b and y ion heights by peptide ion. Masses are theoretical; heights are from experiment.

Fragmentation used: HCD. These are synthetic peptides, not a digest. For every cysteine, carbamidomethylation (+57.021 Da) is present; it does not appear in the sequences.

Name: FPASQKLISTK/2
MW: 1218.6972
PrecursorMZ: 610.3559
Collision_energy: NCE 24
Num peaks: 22
147.113 70 y1
245.128 130 b2
248.160 60 y2
316.166 70 b3
335.193 170 y3
403.198 40 b4
448.277 50 y4
452.777 20 y8++
488.295 150 y9++
531.256 30 b5
536.822 999 y10++
561.361 50 y5
659.351 40 b6
689.456 60 y6
772.435 40 b7
817.514 50 y7
885.519 110 b8
904.546 130 y8
972.551 40 b9
975.583 260 y9
1072.636 40 y10
1073.599 50 b10

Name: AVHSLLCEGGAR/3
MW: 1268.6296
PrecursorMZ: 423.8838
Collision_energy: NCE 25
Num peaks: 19
152.092 10 y3++
171.113 50 b2
175.119 60 y1
180.603 20 y4++
246.156 30 y2
303.178 170 y3
308.172 60 b3
311.190 50 b6++
325.140 180 y6++
360.199 999 y4
381.682 20 y7++
391.205 50 b7++
395.204 90 b4
455.726 20 b8++
489.242 709 y5
508.288 270 b5
621.372 310 b6
649.272 250 y6
781.403 60 b7

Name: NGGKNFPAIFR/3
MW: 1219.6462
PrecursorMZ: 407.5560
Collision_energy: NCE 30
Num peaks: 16
175.119 210 y1
218.139 10 y3++
236.119 80 b5++
302.184 330 y5++
309.653 20 b6++
322.187 200 y2
357.188 160 b4
358.180 30 b7++
435.271 420 y3
471.231 80 b5
506.309 739 y4
603.361 999 y5
618.299 160 b6
750.430 30 y6
786.389 20 b8
864.473 20 y7